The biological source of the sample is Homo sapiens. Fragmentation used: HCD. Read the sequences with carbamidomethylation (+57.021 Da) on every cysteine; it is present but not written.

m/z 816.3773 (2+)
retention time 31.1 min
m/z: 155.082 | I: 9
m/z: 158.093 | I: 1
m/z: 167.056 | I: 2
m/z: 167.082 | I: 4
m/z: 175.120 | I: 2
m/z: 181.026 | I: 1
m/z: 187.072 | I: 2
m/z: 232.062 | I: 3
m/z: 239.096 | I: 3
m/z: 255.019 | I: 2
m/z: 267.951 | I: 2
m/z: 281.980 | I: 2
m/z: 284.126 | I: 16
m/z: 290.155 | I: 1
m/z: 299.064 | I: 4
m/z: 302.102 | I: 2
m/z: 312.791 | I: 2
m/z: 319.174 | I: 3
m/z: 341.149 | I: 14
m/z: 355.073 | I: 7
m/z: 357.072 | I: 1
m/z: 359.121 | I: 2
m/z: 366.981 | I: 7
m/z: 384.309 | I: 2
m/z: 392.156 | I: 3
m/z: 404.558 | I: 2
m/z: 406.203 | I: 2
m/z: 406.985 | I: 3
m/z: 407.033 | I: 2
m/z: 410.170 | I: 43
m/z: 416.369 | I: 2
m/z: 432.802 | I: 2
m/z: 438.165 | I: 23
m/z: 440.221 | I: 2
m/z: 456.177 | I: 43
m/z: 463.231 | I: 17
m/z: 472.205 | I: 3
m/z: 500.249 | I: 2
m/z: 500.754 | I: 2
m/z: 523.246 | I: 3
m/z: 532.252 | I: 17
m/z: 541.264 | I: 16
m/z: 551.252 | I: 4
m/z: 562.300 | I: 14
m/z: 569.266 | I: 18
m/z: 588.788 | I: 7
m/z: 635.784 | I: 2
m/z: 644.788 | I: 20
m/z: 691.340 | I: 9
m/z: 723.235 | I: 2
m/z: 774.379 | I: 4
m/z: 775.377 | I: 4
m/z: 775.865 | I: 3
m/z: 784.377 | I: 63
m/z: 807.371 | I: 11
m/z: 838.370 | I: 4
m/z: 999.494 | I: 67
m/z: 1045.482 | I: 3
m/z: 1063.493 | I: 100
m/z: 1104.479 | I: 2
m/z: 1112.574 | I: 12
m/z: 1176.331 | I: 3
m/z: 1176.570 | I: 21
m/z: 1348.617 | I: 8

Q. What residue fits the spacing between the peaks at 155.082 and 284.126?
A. The gap comes to 129.044. The residue that fits is glutamate (E), residue mass 129.043.

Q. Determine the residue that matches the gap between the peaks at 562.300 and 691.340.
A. That is a gap of 129.040, so it matches glutamate (E) (residue mass 129.043).

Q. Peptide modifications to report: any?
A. Modified: yes (oxidation on M9).

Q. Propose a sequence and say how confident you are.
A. PGEGDLPQM[Oxidation]EVGSGSR, 0.99

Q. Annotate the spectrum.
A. y1+ = 175.120 | y3+ = 319.174 | y4+ = 406.203 | y5+ = 463.231 | y6+ = 562.300 | y7+ = 691.340 | y8+ = 838.370 | y10+ = 1063.493 | y10++ = 532.252 | y11+ = 1176.570 | y11++ = 588.788 | y13+ = 1348.617 | b2+ = 155.082 | b3+ = 284.126 | b4+ = 341.149 | b5+ = 456.177 | b6+ = 569.266 | y1-NH3+ = 158.093 | y8-CH4SO+ = 774.379 | y10-CH4SO+ = 999.494 | y10-H2O+ = 1045.482 | y10-CH4SO++ = 500.249 | y10-H2O++ = 523.246 | y11-CH4SO+ = 1112.574 | b5-H2O+ = 438.165 | b6-H2O+ = 551.252 | a6+ = 541.264 | precursor-CH4SO++ = 784.377 | precursor-H2O++ = 807.371 | internal GE = 187.072 | internal EGD = 302.102 | internal GEGD = 359.121 | y10-CH4SO++ 13C = 500.754

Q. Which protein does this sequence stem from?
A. EP300-interacting inhibitor of differentiation 1 (EID1, Q9Y6B2), residues 23 to 38.

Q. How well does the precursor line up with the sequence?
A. Theoretical m/z = 816.3701, thus error = +8.8 ppm.

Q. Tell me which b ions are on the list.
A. b2, b3, b4, b5 and b6.